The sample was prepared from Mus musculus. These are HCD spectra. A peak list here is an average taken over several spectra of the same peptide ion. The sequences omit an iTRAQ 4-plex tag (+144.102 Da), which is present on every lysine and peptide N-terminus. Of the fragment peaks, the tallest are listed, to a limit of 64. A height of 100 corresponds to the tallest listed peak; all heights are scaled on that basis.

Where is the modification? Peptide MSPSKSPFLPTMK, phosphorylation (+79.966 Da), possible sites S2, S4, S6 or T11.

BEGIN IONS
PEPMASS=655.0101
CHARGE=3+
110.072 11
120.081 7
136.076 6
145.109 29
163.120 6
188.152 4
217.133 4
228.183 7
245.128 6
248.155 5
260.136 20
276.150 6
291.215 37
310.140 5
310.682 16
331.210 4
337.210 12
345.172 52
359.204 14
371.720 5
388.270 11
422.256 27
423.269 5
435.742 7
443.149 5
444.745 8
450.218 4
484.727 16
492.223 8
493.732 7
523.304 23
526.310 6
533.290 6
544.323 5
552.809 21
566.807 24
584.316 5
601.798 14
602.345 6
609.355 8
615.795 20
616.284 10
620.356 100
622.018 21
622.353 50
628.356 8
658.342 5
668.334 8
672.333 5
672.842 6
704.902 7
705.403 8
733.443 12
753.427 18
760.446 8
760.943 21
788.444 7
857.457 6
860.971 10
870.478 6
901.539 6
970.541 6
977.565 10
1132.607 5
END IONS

MS[Phospho]PSKSPFLPTMK, with S2 as the site. Judged by b_2 at 443.149 and y_11++ at 760.943, the fit is to S2 and not to S4. S2 accounts for b_2 at 443.149, b_5++ at 450.218 and y_11++ at 760.943, which S6 cannot do. Looking at y_3 at 523.304, y_4 at 620.356 and y_11++ at 760.943, the match is with S2, not with T11.

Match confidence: near certain, 99%
Fragment annotation: 120.081 is immonium F | 145.109 is intact tag | 217.133 is PF-CO internal | 245.128 is PF internal | 248.155 is a_1 | 276.150 is b_1 | 291.215 is y_1 | 310.682 is y_4++ | 345.172 is b_2-H3PO4 | 422.256 is y_2 | 443.149 is b_2 | 444.745 is b_6-H3PO4++ | 450.218 is b_5++ | 484.727 is b_6-H2O++ | 493.732 is b_6++ | 523.304 is y_3 | 544.323 is PSKS internal | 566.807 is b_8-H3PO4++ | 602.345 is y_4-H2O | 615.795 is b_8++ | 620.356 is y_4 | 622.353 is precursor-H3PO4+++ | 672.333 is b_9++ | 672.842 is b_9++ 13C | 733.443 is y_5 | 760.943 is y_11++ | 788.444 is PSKSPF internal | 977.565 is y_7 | 1132.607 is b_8-H3PO4